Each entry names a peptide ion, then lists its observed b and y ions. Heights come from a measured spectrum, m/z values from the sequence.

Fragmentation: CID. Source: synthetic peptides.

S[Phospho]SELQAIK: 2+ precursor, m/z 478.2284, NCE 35
147.11	62	y1
230.15	35	y4 2+
255.04	17	b2
260.20	34	y2
286.69	4	y5 2+
331.23	84	y3
351.21	8	y6 2+
384.08	55	b3
394.73	4	y7 2+
459.29	82	y4
497.16	36	b4
572.38	76	y5
625.22	37	b5
696.26	19	b6
701.42	32	y6
788.45	3	y7
809.34	100	b7

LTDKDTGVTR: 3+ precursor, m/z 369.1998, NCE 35
188.12	3	y3 2+
215.14	14	b2
216.63	3	y4 2+
267.16	2	y5 2+
276.17	18	y2
324.67	1	y6 2+
337.67	5	b6 2+
375.24	6	y3
388.72	5	y7 2+
415.72	4	b8 2+
432.26	8	y4
446.23	100	y8 2+
496.75	92	y9 2+
533.30	2	y5
573.29	1	b5
648.33	2	y6
674.34	1	b6
731.36	4	b7

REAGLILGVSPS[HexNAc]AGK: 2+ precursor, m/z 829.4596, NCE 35
727.90	100	b13 2+
749.37	1	y6
753.46	1	b7
909.55	3	b9
996.58	2	b10
1454.78	5	b13